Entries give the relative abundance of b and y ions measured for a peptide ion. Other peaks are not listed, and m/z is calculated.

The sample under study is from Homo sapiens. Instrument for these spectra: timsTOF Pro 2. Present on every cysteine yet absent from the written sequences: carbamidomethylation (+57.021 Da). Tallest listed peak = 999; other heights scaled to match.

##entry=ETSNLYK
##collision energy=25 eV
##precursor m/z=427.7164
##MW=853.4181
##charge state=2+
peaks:
• 231.098 → 87 b2
• 310.176 → 311 y2
• 423.260 → 277 y3
• 537.303 → 275 y4
• 545.257 → 114 b5
• 624.335 → 999 y5
• 725.383 → 525 y6
END

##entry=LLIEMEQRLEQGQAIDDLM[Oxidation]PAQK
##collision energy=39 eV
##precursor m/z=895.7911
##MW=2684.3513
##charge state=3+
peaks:
• 227.175 → 380 b2
• 275.171 → 312 y2
• 340.259 → 230 b3
• 346.208 → 144 y3
• 443.261 → 817 y4
• 469.302 → 187 b4
• 507.276 → 245 b8²⁺
• 523.763 → 312 y9²⁺
• 559.282 → 274 y10²⁺
• 563.818 → 202 b9²⁺
• 590.297 → 403 y5
• 600.343 → 461 b5
• 623.311 → 303 y11²⁺
• 628.339 → 543 b10²⁺
• 651.822 → 269 y12²⁺
• 692.369 → 346 b11²⁺
• 703.381 → 370 y6
• 715.851 → 610 y13²⁺
• 720.879 → 216 b12²⁺
• 729.385 → 331 b6
• 780.372 → 307 y14²⁺
• 784.909 → 437 b13²⁺
• 818.408 → 447 y7
• 820.427 → 918 b14²⁺
• 857.444 → 139 b7
• 876.969 → 394 b15²⁺
• 914.965 → 355 y16²⁺
• 933.435 → 918 y8
• 934.483 → 466 b16²⁺
• 978.994 → 283 y17²⁺
• 991.996 → 312 b17²⁺
• 1013.545 → 48 b8
• 1043.515 → 437 y18²⁺
• 1046.519 → 677 y9
• 1048.538 → 130 b18²⁺
• 1109.036 → 500 y19²⁺
• 1117.556 → 389 y10
• 1122.056 → 53 b19²⁺
• 1126.629 → 264 b9
• 1173.557 → 999 y20²⁺
• 1230.099 → 211 y21²⁺
• 1255.672 → 211 b10
• 1270.130 → 149 b22²⁺
• 1286.641 → 226 y22²⁺
• 1302.636 → 298 y12
• 1383.730 → 230 b11
• 1430.694 → 269 y13
• 1440.752 → 101 b12
END

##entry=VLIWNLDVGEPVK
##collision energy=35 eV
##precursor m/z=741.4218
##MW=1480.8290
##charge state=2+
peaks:
• 213.160 → 335 b2
• 326.244 → 300 b3
• 343.234 → 341 y3
• 472.277 → 173 y4
• 512.323 → 127 b4
• 529.298 → 751 y5
• 626.366 → 144 b5
• 628.366 → 439 y6
• 739.450 → 410 b6
• 743.393 → 716 y7
• 854.477 → 370 b7
• 856.477 → 981 y8
• 953.545 → 185 b8
• 970.520 → 352 y9
• 1010.567 → 139 b9
• 1139.609 → 75 b10
• 1156.600 → 999 y10
• 1269.684 → 595 y11
• 1382.768 → 127 y12
END

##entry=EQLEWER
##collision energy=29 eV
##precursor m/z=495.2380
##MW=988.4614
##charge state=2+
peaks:
• 258.108 → 155 b2
• 304.162 → 106 y2
• 490.241 → 353 y3
• 500.235 → 62 b4
• 619.283 → 975 y4
• 686.314 → 65 b5
• 732.367 → 999 y5
• 860.426 → 54 y6
END

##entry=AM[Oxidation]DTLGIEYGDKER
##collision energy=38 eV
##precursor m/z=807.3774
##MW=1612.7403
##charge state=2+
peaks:
• 219.080 → 362 b2
• 334.107 → 582 b3
• 432.257 → 318 y3
• 435.154 → 571 b4
• 548.238 → 582 b5
• 604.305 → 439 y5
• 605.260 → 516 b6
• 718.344 → 604 b7
• 767.368 → 999 y6
• 847.387 → 779 b8
• 896.411 → 648 y7
• 1009.495 → 417 y8
• 1010.450 → 241 b9
• 1066.516 → 779 y9
• 1179.600 → 285 y10
• 1182.498 → 527 b11
• 1280.648 → 615 y11
• 1395.675 → 538 y12
END

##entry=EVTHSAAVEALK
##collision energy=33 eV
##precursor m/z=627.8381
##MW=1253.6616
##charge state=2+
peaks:
• 331.234 → 317 y3
• 467.225 → 182 b4
• 554.257 → 999 b5
• 630.382 → 436 y6
• 696.331 → 365 b7
• 701.419 → 389 y7
• 788.451 → 714 y8
• 795.400 → 365 b8
• 924.442 → 317 b9
• 925.510 → 468 y9
• 995.479 → 79 b10
• 1026.558 → 309 y10
• 1108.563 → 428 b11
END

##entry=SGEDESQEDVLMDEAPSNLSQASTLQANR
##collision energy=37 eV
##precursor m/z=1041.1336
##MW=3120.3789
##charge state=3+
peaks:
• 289.162 → 551 y2
• 360.199 → 580 y3
• 395.214 → 375 y7²⁺
• 488.258 → 999 y4
• 538.278 → 382 y10²⁺
• 601.342 → 184 y5
• 651.842 → 478 y12²⁺
• 702.389 → 88 y6
• 733.263 → 176 b7
• 743.884 → 793 y14²⁺
• 779.403 → 521 y15²⁺
• 789.421 → 624 y7
• 860.458 → 624 y8
• 862.306 → 478 b8
• 901.437 → 411 y17²⁺
• 966.958 → 397 y18²⁺
• 977.333 → 433 b9
• 988.517 → 198 y9
• 1023.500 → 521 y19²⁺
• 1075.549 → 448 y10
• 1076.401 → 367 b10
• 1188.633 → 330 y11
• 1189.485 → 338 b11
• 1195.069 → 323 y22²⁺
• 1320.526 → 220 b12
• 1389.708 → 154 y13
• 1486.761 → 73 y14
• 1564.596 → 154 b14
• 1635.633 → 169 b15
END

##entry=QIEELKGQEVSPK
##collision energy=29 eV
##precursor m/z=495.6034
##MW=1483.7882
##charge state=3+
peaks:
• 244.166 → 189 y2
• 331.198 → 215 y3
• 371.193 → 99 b3
• 372.698 → 136 y7²⁺
• 430.266 → 172 y4
• 436.745 → 328 y8²⁺
• 493.287 → 309 y9²⁺
• 500.235 → 61 b4
• 557.809 → 235 y10²⁺
• 559.309 → 206 y5
• 577.806 → 69 b10²⁺
• 613.319 → 381 b5
• 621.322 → 59 b11²⁺
• 622.330 → 906 y11²⁺
• 669.849 → 92 b12²⁺
• 678.872 → 255 y12²⁺
• 687.367 → 119 y6
• 744.389 → 999 y7
• 798.436 → 33 b7
• 872.484 → 313 y8
• 985.568 → 70 y9
• 1055.537 → 46 b9
• 1114.610 → 57 y10
• 1154.605 → 75 b10
• 1243.653 → 62 y11
END

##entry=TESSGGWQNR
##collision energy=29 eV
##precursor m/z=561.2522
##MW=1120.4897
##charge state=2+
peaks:
• 231.098 → 89 b2
• 289.162 → 170 y2
• 318.130 → 239 b3
• 405.162 → 218 b4
• 417.220 → 344 y3
• 603.300 → 198 y4
• 660.321 → 514 y5
• 717.343 → 894 y6
• 804.375 → 364 y7
• 891.407 → 999 y8
• 1020.449 → 57 y9
END

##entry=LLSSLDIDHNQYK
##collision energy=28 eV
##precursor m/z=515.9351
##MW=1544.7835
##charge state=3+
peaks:
• 227.175 → 93 b2
• 310.176 → 257 y2
• 459.227 → 192 y7²⁺
• 516.741 → 240 y8²⁺
• 552.278 → 116 y4
• 573.283 → 183 y9²⁺
• 616.799 → 209 y10²⁺
• 660.315 → 999 y11²⁺
• 689.337 → 119 y5
• 716.857 → 248 y12²⁺
• 804.363 → 152 y6
• 917.448 → 113 y7
• 1032.474 → 116 y8
• 1145.559 → 166 y9
• 1319.623 → 130 y11
END

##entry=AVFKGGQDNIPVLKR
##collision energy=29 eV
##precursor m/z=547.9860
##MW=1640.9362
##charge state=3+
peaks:
• 303.214 → 77 y2
• 306.713 → 134 y5²⁺
• 318.181 → 75 b3
• 363.255 → 115 y6²⁺
• 402.206 → 170 b8²⁺
• 416.298 → 126 y3
• 446.276 → 28 b4
• 459.227 → 91 b9²⁺
• 477.790 → 87 y8²⁺
• 503.298 → 33 b5
• 515.366 → 165 y4
• 515.769 → 152 b10²⁺
• 560.319 → 40 b6
• 570.330 → 34 y10²⁺
• 598.841 → 75 y11²⁺
• 612.419 → 999 y5
• 662.888 → 114 y12²⁺
• 688.378 → 59 b7
• 725.503 → 168 y6
• 736.423 → 230 y13²⁺
• 785.957 → 54 y14²⁺
• 803.405 → 356 b8
• 839.546 → 105 y7
• 917.448 → 637 b9
• 954.573 → 52 y8
• 1030.532 → 106 b10
• 1082.632 → 31 y9
• 1196.675 → 46 y11
• 1324.770 → 29 y12
END

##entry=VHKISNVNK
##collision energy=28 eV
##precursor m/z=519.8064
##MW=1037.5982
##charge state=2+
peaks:
• 237.135 → 192 b2
• 261.156 → 186 y2
• 360.224 → 192 y3
• 365.230 → 277 b3
• 474.267 → 180 y4
• 478.314 → 155 b4
• 561.299 → 216 y5
• 674.383 → 253 y6
• 679.389 → 94 b6
• 778.457 → 171 b7
• 802.478 → 999 y7
• 892.500 → 40 b8
• 939.537 → 122 y8
END

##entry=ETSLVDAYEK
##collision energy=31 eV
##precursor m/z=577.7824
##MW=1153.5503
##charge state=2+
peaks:
• 231.098 → 32 b2
• 276.155 → 90 y2
• 318.130 → 49 b3
• 431.214 → 76 b4
• 439.219 → 228 y3
• 510.256 → 326 y4
• 625.283 → 932 y5
• 645.309 → 90 b6
• 716.346 → 38 b7
• 724.351 → 999 y6
• 837.435 → 439 y7
• 879.409 → 87 b8
• 924.467 → 366 y8
• 1008.452 → 56 b9
• 1025.515 → 69 y9
END